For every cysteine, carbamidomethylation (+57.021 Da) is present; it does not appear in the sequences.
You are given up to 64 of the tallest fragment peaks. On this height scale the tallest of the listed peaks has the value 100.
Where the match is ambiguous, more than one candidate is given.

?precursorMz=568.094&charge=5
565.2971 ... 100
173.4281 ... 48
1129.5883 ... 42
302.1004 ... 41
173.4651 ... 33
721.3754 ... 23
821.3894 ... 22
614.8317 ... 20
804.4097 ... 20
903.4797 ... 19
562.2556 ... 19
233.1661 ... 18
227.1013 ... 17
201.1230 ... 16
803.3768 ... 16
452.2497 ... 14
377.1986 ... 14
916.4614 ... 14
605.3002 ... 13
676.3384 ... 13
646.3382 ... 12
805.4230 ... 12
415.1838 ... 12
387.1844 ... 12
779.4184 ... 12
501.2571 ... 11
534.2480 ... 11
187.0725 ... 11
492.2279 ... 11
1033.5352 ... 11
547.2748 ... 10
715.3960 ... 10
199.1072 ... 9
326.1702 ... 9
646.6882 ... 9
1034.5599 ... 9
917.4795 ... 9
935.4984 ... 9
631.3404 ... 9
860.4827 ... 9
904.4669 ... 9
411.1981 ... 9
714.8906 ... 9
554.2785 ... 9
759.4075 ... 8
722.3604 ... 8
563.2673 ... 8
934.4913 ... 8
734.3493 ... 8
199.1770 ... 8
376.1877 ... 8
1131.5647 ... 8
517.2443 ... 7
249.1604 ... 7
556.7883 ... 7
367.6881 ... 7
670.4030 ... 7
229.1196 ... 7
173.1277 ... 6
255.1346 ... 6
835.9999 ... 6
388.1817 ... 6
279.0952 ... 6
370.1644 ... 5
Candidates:
* ADDLFIPEHQLESIVPEVKEERDK [50%]
* ADDLFLPEHQLESIVPEVKEERDK [50%]
Assigned peaks (first sequence): int(SI-CO) 173.1277, b2 187.0725, int(PE-CO) 199.1072, int(SI) 201.1230, int(PE) 227.1013, int(DL) 229.1196, b3 302.1004, int(VPE) 326.1702, int(DLF) 376.1877, y9+++ 377.1986, b4 415.1838, y7++ 452.2497, y4 547.2748, y9-NH3++ 556.7883, b5 562.2556, y9++ 565.2971, y10++ 614.8317, y5 676.3384, y12++ 714.8906, y12++ iso1 715.3960, y18+++ 721.3754, int(PEHQLE) 734.3493, y13++ 779.4184, y6 804.4097, y7 903.4797, y9 1129.5883

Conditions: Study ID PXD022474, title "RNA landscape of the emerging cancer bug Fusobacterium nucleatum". The sample analysed here came from Fusobacterium nucleatum subsp. nucleatum ATCC 23726. Experimental condition: strain: ATCC 23726. Digestion enzyme: trypsin. Spectra from Orbitrap Fusion, fragmentation method HCD.